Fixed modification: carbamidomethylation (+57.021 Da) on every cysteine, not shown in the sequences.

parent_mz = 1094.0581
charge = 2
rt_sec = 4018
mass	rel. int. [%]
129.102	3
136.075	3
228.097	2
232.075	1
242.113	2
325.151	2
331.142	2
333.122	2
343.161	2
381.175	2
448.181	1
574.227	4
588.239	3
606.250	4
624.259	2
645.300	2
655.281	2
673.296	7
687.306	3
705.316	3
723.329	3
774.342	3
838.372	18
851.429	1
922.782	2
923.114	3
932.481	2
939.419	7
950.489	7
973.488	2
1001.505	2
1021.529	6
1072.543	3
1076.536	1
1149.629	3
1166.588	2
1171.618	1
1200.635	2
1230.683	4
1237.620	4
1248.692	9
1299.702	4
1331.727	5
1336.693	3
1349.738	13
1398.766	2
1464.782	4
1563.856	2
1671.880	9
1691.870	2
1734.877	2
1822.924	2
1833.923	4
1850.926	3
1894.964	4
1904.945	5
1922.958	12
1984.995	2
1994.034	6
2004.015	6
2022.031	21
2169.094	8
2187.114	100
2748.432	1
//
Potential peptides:
- STGYGSAVKVAKVTPGSTCAVF - confident
Modified residues: only the fixed ones; Chemical formula: C96H155N25O31S; Calculated monoisotopic mass: 2186.1042 Da; Share of listed intensity explained: 78%; Bonds covered: 11 of 21; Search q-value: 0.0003; From protein: Alcohol dehydrogenase 1 (Adh1, P00329); Measured neutral mass: 2186.102 Da; Residues the ladder does not order: S1-A7, P15-T18, C19-A20
Matched peaks: 136.08 [immonium Y], 228.10 [b3-H2O], 232.08 [internal-CA], 242.11 [internal-PGS], 331.14 [internal-CAV], 333.12 [internal-TCA], 343.16 [internal-TPGS], 448.18 [b5-H2O], 574.23 [internal-PGSTCA], 606.25 [b7-H2O], 624.26 [b7], 705.32 [b8-H2O], 723.33 [b8], 838.37 [y8], 851.43 [b9], 932.48 [b10-H2O], 939.42 [y9], 950.49 [b10], 1021.53 [b11], 1149.63 [b12], 1166.59 [y11], 1230.68 [b13-H2O], 1237.62 [y12], 1248.69 [b13], 1331.73 [b14-H2O], 1336.69 [y13], 1349.74 [b14], 1464.78 [y14], 1563.86 [y15], 1691.87 [b18], 1833.92 [b19-H2O], 1894.96 [a20], 1904.95 [b20-H2O], 1922.96 [b20], 1994.03 [a21], 2004.02 [b21-H2O], 2022.03 [b21], 2187.11 [precursor]

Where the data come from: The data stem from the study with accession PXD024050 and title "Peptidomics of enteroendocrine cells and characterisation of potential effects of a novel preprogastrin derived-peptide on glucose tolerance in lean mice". Material from Mus musculus was analysed. FACS-sorted cells or tissue homogenised in 6 M guanidine HCl, 80% acetonitrile precipitation, HLB µElution SPE, reduction and alkylation; nano-flow LC-MS/MS on Q Exactive Plus, data-dependent acquisition, PEAKS identification. Sample preparation did not include digestion with a protease.